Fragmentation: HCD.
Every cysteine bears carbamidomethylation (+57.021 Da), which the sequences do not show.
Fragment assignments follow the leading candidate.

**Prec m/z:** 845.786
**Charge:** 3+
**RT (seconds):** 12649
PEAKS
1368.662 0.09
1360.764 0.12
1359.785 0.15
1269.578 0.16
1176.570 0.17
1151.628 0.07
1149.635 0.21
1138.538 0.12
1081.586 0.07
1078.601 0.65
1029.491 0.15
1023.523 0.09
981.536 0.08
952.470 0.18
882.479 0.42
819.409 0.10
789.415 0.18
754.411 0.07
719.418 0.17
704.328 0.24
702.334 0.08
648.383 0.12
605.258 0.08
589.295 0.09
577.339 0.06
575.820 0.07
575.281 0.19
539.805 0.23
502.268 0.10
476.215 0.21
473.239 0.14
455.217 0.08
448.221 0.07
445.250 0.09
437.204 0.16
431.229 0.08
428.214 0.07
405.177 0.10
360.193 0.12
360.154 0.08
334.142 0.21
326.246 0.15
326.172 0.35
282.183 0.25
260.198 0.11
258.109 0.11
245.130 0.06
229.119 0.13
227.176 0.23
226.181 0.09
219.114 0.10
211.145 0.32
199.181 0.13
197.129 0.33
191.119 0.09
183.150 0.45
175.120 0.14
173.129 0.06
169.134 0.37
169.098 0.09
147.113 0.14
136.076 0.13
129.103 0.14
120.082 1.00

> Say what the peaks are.
Imm-F: 120.082
y1-H2O: 129.103
Imm-Y: 136.076
y1: 147.113
AP internal: 169.098
PV-CO internal: 169.134
PI-CO internal: 183.150
a2: 191.119
PV internal: 197.129
PI internal: 211.145
b2: 219.114
VE internal: 229.119
FP internal: 245.130
ADA internal: 258.109
y2: 260.198
PIA internal: 282.183
VEP internal: 326.172
b3: 334.142
DFP internal: 360.154
PVY internal: 360.193
b4: 405.177
APVY internal: 431.229
a5: 448.221
EPID internal: 455.217
PIDF internal: 473.239
b5: 476.215
PVYAA internal: 502.268
y10++: 539.805
b6: 575.281
y5: 577.339
y6: 648.383
b7: 704.328
y7: 719.418
y8: 882.479
y9: 981.536
b10: 1029.491
y10: 1078.601
y11: 1149.635
b11: 1176.570
y13: 1359.785

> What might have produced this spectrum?
FADAAVEPIDFPIAPVYAASMVLK, 99%